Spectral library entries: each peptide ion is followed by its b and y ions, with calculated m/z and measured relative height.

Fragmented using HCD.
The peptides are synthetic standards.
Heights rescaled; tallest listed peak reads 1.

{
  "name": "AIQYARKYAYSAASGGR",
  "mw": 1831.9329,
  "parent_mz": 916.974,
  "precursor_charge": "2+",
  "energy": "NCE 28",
  "peak_mz": [175.119,185.128,289.162,313.187,376.194,447.231,476.250,518.268,547.287,605.300,643.834,679.352,703.389,760.884,768.363,801.407,824.913,831.484,839.401,994.547,1002.464,1130.559,1228.647,1386.716,1457.754,1658.828],
  "ab": [0.66,0.13,0.25,0.62,0.29,0.22,0.28,0.21,0.18,0.25,0.14,0.21,0.65,0.32,0.32,0.17,0.27,0.37,0.57,0.26,0.89,1.00,0.17,0.19,0.20,0.32],
  "assignment": ["y1+","b2+","y3+","b3+","y4+","y5+","b4+","y6+","b5+","y7+","y12++","y13++","b6+","y14++","y8+","b15++","y15++","b7+","y9+","b8+","y10+","y11+","b10+","b12+","b13+","b16+"]
}

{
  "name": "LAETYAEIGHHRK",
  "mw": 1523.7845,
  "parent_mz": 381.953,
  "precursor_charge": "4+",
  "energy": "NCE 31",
  "peak_mz": [147.113,185.128,289.169,303.214,314.171,316.510,317.680,374.222,415.219,438.744,440.273,474.262,555.794,577.332,578.282,606.318,634.353,649.319,747.437],
  "ab": [0.11,0.34,0.21,0.12,0.24,0.03,0.53,0.65,0.25,0.49,0.43,1.00,0.10,0.10,0.03,0.10,0.42,0.07,0.14],
  "assignment": ["y1+","b2+","y4++","y2+","b3+","y8+++","y5++","y6++","b4+","y7++","y3+","y8++","y9++","y4+","b5+","y10++","y5+","b6+","y6+"]
}

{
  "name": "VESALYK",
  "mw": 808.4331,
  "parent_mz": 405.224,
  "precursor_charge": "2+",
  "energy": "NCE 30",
  "peak_mz": [147.113,229.118,310.176,423.260,494.297,581.329,710.372],
  "ab": [1.00,0.35,0.39,0.18,0.08,0.84,0.66],
  "assignment": ["y1+","b2+","y2+","y3+","y4+","y5+","y6+"]
}

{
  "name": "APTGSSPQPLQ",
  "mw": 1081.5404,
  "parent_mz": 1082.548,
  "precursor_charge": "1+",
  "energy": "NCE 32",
  "peak_mz": [147.076,169.097,260.160,270.145,327.166,357.213,414.198,485.272,501.230,582.325,598.283,669.357,726.342,756.389,813.410,823.394,914.458,936.479,1011.511],
  "ab": [0.15,0.03,0.06,0.01,0.03,1.00,0.05,0.04,0.18,0.55,0.03,0.10,0.43,0.01,0.02,0.02,0.01,0.14,0.05],
  "assignment": ["y1+","b2+","y2+","b3+","b4+","y3+","b5+","y4+","b6+","y5+","b7+","y6+","b8+","y7+","y8+","b9+","y9+","b10+","y10+"]
}

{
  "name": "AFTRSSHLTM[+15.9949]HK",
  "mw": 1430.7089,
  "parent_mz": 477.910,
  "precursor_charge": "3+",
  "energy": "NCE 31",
  "peak_mz": [147.113,219.113,284.172,323.173,391.703,394.196,431.207,450.738,476.262,478.735,501.262,532.255,574.779,607.309,643.309,645.339,650.326,680.843,787.385,869.430,900.469,1001.516,1148.552],
  "ab": [0.91,0.13,0.28,0.09,0.14,1.00,0.15,0.27,0.07,0.08,0.23,0.60,0.20,0.58,0.25,0.46,0.58,0.28,0.64,0.05,0.07,0.09,0.09],
  "assignment": ["y1+","b2+","y2+","y5++","y6++","b7++","y3+","b8++","b4+","y8++","b9++","y4+","b10++","y10++","b11++","y5+","b6+","y11++","b7+","y7+","b8+","b9+","b10+"]
}

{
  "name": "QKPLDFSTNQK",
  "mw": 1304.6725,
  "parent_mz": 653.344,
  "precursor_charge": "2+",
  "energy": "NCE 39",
  "peak_mz": [147.113,257.161,275.171,389.214,490.262,525.267,577.294,724.362,839.389,952.473,1031.516,1049.526],
  "ab": [0.48,0.38,0.26,0.55,0.64,0.05,0.66,0.55,0.60,0.37,0.10,1.00],
  "assignment": ["y1+","b2+","y2+","y3+","y4+","y9++","y5+","y6+","y7+","y8+","b9+","y9+"]
}

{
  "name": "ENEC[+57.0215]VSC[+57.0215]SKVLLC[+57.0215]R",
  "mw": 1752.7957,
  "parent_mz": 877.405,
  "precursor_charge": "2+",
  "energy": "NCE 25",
  "peak_mz": [175.119,244.093,335.150,373.135,448.234,533.166,561.318,561.792,611.326,632.234,660.386,691.341,719.266,755.862,788.481,812.884,875.513,1035.544,1094.424,1122.576,1193.493,1221.644,1306.577,1381.675],
  "ab": [0.17,0.12,0.38,0.16,0.39,0.14,0.55,0.12,0.07,0.18,0.30,0.51,0.04,0.45,0.17,0.42,0.24,0.25,0.06,1.00,0.24,0.24,0.14,0.06],
  "assignment": ["y1+","b2+","y2+","b3+","y3+","b4+","y4+","y9++","y10++","b5+","y5+","y11++","b6+","y12++","y6+","y13++","y7+","y8+","b9+","y9+","b10+","y10+","b11+","y11+"]
}

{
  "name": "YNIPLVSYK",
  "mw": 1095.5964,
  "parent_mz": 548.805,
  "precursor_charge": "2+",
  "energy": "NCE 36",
  "peak_mz": [147.113,278.114,310.176,353.710,391.198,397.208,488.250,496.277,609.361,706.413,819.497,933.540],
  "ab": [0.09,1.00,0.09,0.06,0.02,0.30,0.01,0.21,0.10,0.78,0.12,0.03],
  "assignment": ["y1+","b2+","y2+","y6++","b3+","y3+","b4+","y4+","y5+","y6+","y7+","y8+"]
}

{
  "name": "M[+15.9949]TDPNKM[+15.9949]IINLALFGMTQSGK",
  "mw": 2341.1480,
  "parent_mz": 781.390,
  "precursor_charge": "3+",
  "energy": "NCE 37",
  "peak_mz": [147.113,204.134,249.090,291.166,364.117,419.225,520.266,520.273,595.781,652.323,703.308,708.334,850.343,855.403,963.427,968.487,1039.524],
  "ab": [0.74,0.23,1.00,0.93,0.49,0.42,0.81,0.81,0.39,0.31,0.64,0.67,0.37,0.82,0.31,0.32,0.30],
  "assignment": ["y1+","y2+","b2+","y3+","b3+","y4+","y10++","y5+","b10++","b11++","b6+","y7+","b7+","y8+","b8+","y9+","y10+"]
}

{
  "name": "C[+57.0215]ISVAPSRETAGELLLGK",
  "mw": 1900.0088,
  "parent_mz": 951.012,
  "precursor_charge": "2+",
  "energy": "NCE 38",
  "peak_mz": [147.113,204.134,274.122,317.218,361.154,430.302,1358.637,1370.764,1441.801,1471.721,1584.805],
  "ab": [0.54,1.00,0.61,0.72,0.45,0.10,0.82,0.16,0.12,0.13,0.15],
  "assignment": ["y1+","y2+","b2+","y3+","b3+","y4+","b13+","y13+","y14+","b14+","b15+"]
}